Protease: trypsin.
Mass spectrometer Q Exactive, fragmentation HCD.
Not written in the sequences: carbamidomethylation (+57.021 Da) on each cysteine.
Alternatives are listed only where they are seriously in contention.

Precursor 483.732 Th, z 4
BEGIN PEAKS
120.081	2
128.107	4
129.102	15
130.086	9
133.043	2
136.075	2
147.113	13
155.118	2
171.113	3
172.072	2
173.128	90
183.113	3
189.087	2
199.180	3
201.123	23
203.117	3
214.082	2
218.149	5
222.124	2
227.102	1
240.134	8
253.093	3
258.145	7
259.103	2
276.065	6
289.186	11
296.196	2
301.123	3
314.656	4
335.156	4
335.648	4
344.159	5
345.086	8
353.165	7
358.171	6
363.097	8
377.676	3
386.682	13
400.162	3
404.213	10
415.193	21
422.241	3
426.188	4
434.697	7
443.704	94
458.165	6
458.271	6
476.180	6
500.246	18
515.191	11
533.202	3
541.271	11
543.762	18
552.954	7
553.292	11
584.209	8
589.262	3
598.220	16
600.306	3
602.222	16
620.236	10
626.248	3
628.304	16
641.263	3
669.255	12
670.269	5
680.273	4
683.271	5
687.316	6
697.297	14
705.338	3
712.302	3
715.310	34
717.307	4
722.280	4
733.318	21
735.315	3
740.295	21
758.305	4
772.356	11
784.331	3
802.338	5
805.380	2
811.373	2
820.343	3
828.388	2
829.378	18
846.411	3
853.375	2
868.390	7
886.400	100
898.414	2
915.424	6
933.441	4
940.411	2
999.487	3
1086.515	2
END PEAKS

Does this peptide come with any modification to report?
Nope.

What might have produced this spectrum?
EKCDSIISIGGGSSHDAAK
Confidence: 99%

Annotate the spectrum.
y1-H2O = 129.102, y1-NH3 = 130.086, immonium C(cam) = 133.043, y1 = 147.113, internal-IG = 171.113, internal-GGG = 172.072, y2-NH3 = 201.123, y2 = 218.149, b2-H2O = 240.134, internal-HD = 253.093, b2 = 258.145, internal-GGGS = 259.103, internal-CD = 276.065, y3 = 289.186, y6^2 = 314.656, internal-CDS-H2O = 345.086, y7^2 = 358.171, internal-CDS = 363.097, y8-H2O^2 = 377.676, y8^2 = 386.682, b3-H2O = 400.162, y4 = 404.213, y9^2 = 415.193, y10-H2O^2 = 434.697, y10^2 = 443.704, internal-CDSI = 476.180, y11^2 = 500.246, b4-H2O = 515.191, b4 = 533.202, y5 = 541.271, y12^2 = 543.762, y13^2 = 600.306, b5-H2O = 602.222, b5 = 620.236, y6 = 628.304, b14-H2O^2 = 687.316, b6-H2O = 715.310, b6 = 733.318, y8 = 772.356, y9-H2O = 811.373, b7-H2O = 828.388, y9 = 829.378, y10-H2O = 868.390, y10 = 886.400, b8-H2O = 915.424, b8 = 933.441, y11 = 999.487, y12 = 1086.515

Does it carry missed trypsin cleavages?
Yes; the enzyme missed 1, after K2.

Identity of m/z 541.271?
m/z 541.271, ion y5, the last 5 residues (HDAAK), charge 1+.

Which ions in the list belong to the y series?
y1, y2, y3, y4, y5, y6, y7, y8, y9, y10, y11, y12 and y13.